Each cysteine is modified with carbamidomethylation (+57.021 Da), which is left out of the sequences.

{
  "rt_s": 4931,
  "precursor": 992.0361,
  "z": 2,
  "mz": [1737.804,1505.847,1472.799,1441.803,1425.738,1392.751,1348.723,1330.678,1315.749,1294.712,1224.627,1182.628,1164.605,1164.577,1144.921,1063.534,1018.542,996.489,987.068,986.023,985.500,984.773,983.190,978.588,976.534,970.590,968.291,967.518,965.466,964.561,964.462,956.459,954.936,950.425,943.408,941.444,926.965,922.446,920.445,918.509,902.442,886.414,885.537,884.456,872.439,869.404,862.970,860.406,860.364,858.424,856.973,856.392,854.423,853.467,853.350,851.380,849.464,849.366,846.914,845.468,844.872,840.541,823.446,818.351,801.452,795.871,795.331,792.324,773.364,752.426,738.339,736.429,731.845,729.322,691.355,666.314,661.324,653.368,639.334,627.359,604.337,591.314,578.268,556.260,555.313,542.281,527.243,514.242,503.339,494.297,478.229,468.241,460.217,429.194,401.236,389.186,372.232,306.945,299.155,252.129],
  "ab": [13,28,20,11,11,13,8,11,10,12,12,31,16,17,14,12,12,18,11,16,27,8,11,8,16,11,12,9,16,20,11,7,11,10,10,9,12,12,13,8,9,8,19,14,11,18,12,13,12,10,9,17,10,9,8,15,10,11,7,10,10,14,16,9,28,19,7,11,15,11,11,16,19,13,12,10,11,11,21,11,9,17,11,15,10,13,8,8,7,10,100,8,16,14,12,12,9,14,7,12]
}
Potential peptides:
* EEGIIPLTDTLPIIPQAY, very likely, 90%
PTMs: none; Formula: C92H147N19O29; Matched intensity: 24%; Backbone bonds with an ion: 8 of 17; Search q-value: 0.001; Measured neutral mass: 1982.058 Da
Annotation:
478.229: y4
1182.628: b11
1505.847: b14
801.452: y7
639.334: b6
591.314: y5
1164.605: b11-H2O
460.217: y4-H2O
429.194: b4
542.281: b5
1392.751: b13
752.426: b7
1441.803: y13
853.467: b8

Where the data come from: The sample was obtained from Arabidopsis thaliana. The study asks how the kinetochore protein KNL2 is degraded in Arabidopsis and tests the role of the APC/C ubiquitin ligase. Tagged KNL2 was affinity-purified from Arabidopsis suspension cells, and the co-purified proteins were identified by gel-based LC-MS/MS to find interaction partners, including ubiquitin-pathway proteins. The sample: extract: IgG bead affinity purification, in-gel tryptic digest. Protease used: trypsin. Note that the instrument was maXis.